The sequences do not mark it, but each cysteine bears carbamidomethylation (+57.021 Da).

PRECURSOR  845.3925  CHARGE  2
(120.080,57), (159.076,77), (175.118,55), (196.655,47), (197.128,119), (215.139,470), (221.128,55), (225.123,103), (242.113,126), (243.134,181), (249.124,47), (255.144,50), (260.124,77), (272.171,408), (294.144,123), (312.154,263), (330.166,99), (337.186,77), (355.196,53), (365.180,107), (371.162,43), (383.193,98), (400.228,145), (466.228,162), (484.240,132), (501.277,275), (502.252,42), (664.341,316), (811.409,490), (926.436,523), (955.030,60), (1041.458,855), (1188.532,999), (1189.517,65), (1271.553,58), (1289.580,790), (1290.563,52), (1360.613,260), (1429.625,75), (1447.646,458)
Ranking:
#1 ELSATFDDFYTQPR - 99%
Molecular formula: C76H108N18O26
Monoisotopic mass: 1688.7682 Da
Error: +1.3 ppm
Intensity explained: 89%
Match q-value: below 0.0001
Protein's organism: Sordaria macrospora
Annotation: 1188.532 -> y9 | 1041.458 -> y8 | 1289.580 -> y10 | 926.436 -> y7 | 811.409 -> y6 | 215.139 -> a2 | 1447.646 -> y12 | 272.171 -> y2 | 664.341 -> y5 | 501.277 -> y4 | 312.154 -> b3-H2O | 1360.613 -> y11 | 243.134 -> b2 | 400.228 -> y3 | 484.240 -> b5-H2O | 242.113 -> SAT-H2O internal | 225.123 -> b2-H2O | 330.166 -> b3 | 383.193 -> b4-H2O | 260.124 -> SAT internal | 159.076 -> SA internal | 1429.625 -> y12-H2O | 120.080 -> imm. F | 221.128 -> TF-CO internal | 175.118 -> y1 | 1290.563 -> b11 | 255.144 -> y2-NH3 | 249.124 -> TF internal | 502.252 -> b5

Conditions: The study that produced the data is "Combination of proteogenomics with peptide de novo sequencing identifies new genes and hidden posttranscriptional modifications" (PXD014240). The sample under study is from Sordaria macrospora. Sample conditions: strain: R19027 (wild type); genotype: wild type; genome: PRJNA391581; material: mycelium; time: 7 days; medium: BMM liquid medium; method: trypsin digestion, pH 8. Digestion was done with trypsin.